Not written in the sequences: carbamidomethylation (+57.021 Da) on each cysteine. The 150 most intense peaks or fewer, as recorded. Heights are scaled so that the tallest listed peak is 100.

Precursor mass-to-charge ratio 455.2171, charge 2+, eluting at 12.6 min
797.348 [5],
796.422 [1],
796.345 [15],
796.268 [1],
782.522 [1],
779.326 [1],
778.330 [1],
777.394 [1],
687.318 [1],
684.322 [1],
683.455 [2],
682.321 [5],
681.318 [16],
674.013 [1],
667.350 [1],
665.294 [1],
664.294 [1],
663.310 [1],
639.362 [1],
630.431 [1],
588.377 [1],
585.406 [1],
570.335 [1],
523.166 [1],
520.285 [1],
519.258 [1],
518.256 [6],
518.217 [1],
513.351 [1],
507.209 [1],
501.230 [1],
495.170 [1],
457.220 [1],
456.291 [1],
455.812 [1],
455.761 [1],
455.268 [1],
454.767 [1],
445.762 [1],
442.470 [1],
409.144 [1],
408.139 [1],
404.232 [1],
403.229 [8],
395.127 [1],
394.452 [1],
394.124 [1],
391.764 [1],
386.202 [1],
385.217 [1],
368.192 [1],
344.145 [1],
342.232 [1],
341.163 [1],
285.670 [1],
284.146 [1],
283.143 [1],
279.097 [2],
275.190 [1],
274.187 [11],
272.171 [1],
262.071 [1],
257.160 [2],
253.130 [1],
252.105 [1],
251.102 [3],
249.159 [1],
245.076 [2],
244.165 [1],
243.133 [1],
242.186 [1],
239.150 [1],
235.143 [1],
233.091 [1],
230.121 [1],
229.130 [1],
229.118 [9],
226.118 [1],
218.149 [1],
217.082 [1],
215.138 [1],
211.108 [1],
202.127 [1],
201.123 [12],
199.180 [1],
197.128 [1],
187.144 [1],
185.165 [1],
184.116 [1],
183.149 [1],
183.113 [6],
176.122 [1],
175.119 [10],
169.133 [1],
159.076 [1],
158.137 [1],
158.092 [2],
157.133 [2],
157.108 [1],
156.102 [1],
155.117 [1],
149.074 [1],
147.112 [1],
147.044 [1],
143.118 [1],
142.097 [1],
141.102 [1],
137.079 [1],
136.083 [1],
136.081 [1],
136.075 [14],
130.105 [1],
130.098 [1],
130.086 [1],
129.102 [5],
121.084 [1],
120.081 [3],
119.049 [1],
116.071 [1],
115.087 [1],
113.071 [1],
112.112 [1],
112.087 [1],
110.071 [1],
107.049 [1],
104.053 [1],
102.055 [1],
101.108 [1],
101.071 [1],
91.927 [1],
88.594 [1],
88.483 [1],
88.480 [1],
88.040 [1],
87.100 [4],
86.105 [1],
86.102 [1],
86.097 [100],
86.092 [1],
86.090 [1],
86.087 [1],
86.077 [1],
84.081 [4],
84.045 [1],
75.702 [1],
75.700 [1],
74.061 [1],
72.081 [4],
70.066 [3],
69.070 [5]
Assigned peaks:
- 175.119: y_1 +R
- 274.187: y_2 +V
- 403.229: y_3 +E
- 518.256: y_4 +D
- 681.318: y_5 +Y
- 341.163: y_5^2
- 796.345: y_6 +D
- 229.118: b_2 +ID
- 507.209: b_4 +YD
- 157.108: y_1-H2O
- 158.092: y_1-NH3
- 257.160: y_2-NH3
- 385.217: y_3-H2O
- 386.202: y_3-NH3
- 501.230: y_4-NH3
- 663.310: y_5-H2O
- 664.294: y_5-NH3
- 778.330: y_6-H2O
- 211.108: b_2-H2O
- 201.123: a_2
- 217.082: internal-DE-CO
- 245.076: internal-DE
- 251.102: internal-DY-CO
- 279.097: internal-DY
- 344.145: internal-DEV
- 394.124: internal-DYD
- 408.139: internal-YDE
- 523.166: internal-DYDE
- 72.081: immonium V
- 84.045: immonium E-H2O
- 86.097: immonium L/I
- 88.040: immonium D
- 102.055: immonium E
- 112.087: immonium R-NH3
- 136.075: immonium Y
- 87.100: immonium L/I M+1
- 137.079: immonium Y M+1
- 176.122: y_1 M+1
- 202.127: a_2 M+1
- 230.121: b_2 M+1
- 252.105: internal-DY-CO M+1
- 275.190: y_2 M+1
- 395.127: internal-DYD M+1
- 404.232: y_3 M+1
- 409.144: internal-YDE M+1
- 519.258: y_4 M+1
- 665.294: y_5-NH3 M+1
- 682.321: y_5 M+1
- 797.348: y_6 M+1
Best candidate: IDYDEVR
Match confidence: 0.99
Modifications: none | Explained intensity: 80% | Backbone bonds with an ion: 6 of 6 | Observed mass: 908.420 Da | Stretches of unproven order: none

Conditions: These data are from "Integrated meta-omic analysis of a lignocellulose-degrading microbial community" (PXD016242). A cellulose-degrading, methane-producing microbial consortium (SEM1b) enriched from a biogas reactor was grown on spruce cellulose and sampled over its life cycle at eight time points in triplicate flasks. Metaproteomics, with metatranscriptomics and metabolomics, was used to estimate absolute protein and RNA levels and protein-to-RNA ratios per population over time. The protein sample was treated with trypsin for digestion. Acquired on Q Exactive with HCD.